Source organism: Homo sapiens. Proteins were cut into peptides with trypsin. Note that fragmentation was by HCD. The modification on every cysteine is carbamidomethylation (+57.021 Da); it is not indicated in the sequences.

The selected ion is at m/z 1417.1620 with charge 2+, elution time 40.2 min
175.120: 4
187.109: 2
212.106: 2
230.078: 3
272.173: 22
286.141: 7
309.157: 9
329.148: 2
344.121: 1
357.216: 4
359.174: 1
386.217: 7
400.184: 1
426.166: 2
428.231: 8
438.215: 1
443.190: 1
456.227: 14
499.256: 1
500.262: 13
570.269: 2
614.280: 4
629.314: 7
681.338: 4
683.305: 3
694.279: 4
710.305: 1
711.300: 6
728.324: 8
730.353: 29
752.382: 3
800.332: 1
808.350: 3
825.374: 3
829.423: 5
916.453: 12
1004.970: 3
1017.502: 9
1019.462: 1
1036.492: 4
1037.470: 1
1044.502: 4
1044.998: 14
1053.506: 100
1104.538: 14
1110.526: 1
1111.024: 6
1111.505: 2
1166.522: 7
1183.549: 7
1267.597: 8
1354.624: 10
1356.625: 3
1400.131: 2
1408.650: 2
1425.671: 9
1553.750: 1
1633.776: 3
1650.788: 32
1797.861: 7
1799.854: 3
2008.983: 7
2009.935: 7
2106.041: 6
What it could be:
1. VADVNDNPPNFPQASYSTSVTENNPR (prob. 99%)
Modifications: none
Chemical formula: C120H181N35O45
Error: +5.1 ppm
Share of listed intensity explained: 84%
Cleavages seen: 20 of 25
From protein: Protocadherin gamma-A5 (PCDHGA5, Q9Y5G8)
Measured neutral mass: 2832.309 Da
Explained peaks: y1 (175.120), int. SV (187.109), int. NP (212.106), int. ND (230.078), y2 (272.173), b3 (286.141), int. NPP (309.157), int. DVN (329.148), int. NDN (344.121), int. PNF (359.174), y3 (386.217), int. ADVN (400.184), int. VNDN (443.190), int. PPNF (456.227), b5 (499.256), y4 (500.262), b6 (614.280), int. PPNFPQ (681.338), b7-H2O (710.305), b7-NH3 (711.300), b7 (728.324), y6 (730.353), b8-NH3 (808.350), b8 (825.374), y7 (829.423), y8 (916.453), y18++ (1004.970), y9 (1017.502), b10-NH3 (1019.462), y19-H2O++ (1044.502), y19-NH3++ (1044.998), y19++ (1053.506), y10 (1104.538), y20++ (1110.526), b11-NH3 (1166.522), b11 (1183.549), y11 (1267.597), y12 (1354.624), b13 (1408.650), y13 (1425.671), y14 (1553.750), y15-NH3 (1633.776), y15 (1650.788), y16 (1797.861)